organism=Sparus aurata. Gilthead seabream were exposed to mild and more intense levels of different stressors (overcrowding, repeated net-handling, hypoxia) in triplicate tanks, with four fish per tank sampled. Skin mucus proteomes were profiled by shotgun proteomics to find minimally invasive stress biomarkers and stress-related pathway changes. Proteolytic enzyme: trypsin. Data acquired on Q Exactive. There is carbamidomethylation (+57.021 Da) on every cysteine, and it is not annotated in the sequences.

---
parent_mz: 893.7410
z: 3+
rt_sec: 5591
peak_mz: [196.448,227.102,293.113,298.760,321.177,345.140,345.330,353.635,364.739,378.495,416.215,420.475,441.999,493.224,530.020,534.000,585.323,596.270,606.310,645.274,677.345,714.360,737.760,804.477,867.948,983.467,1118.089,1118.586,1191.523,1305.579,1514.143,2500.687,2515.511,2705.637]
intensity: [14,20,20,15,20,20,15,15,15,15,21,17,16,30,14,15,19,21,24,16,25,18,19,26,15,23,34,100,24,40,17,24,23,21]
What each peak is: y3 +SSK 321.177 | y5 +GD 493.224 | y6 +L 606.310 | y7 +A 677.345 | y11 1191.523 | y11^2 596.270 | y13 +GG 1305.579 | b9 983.467
Candidate sequences:
  DGPVEKVEEVYEGGPECQALGDSSK, 90%
Mods: only the fixed ones
Molecular formula: C112H175N29O45S
Precursor error: -0.2 ppm
From protein: Fibrinogen alpha chain (fga, A0A671UFZ0)
Location: 390-414
Organism: Sparus aurata
Precursor neutral mass: 2678.201 Da
Residues the ladder does not order: D1-E9, V10-E12, P15-Q18, G21-D22, S23-K25